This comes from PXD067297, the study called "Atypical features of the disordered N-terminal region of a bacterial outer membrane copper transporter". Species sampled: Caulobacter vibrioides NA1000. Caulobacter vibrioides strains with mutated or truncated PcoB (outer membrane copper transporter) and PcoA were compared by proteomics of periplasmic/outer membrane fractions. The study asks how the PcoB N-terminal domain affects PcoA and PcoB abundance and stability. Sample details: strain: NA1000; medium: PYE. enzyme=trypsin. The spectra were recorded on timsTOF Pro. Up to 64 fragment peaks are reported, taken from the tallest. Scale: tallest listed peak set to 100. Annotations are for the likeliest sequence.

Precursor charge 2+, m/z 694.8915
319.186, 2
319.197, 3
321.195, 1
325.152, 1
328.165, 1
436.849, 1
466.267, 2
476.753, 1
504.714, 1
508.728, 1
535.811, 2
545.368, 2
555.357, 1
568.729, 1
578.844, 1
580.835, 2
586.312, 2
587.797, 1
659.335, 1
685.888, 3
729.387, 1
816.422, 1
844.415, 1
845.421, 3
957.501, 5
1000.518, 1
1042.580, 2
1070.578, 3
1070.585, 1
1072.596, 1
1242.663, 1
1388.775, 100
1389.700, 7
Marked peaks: 1388.775 (p) | 957.501 (b9) | 685.888 (p-H2O 2+) | 319.197 (y3) | 545.368 (y5) | 580.835 (y11 2+) | 586.312 (b11 2+) | 844.415 (b8) | 1242.663 (b12) | 1070.585 (b10) | 816.422 (a8)
Potential peptides:
1) LDRDTSGVILTAK (90%)
Precursor error: +1.0 ppm | Explained intensity: 76% | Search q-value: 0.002 | Precursor neutral mass: 1387.768 Da | Order taken from the database: L1-D2, R3-V8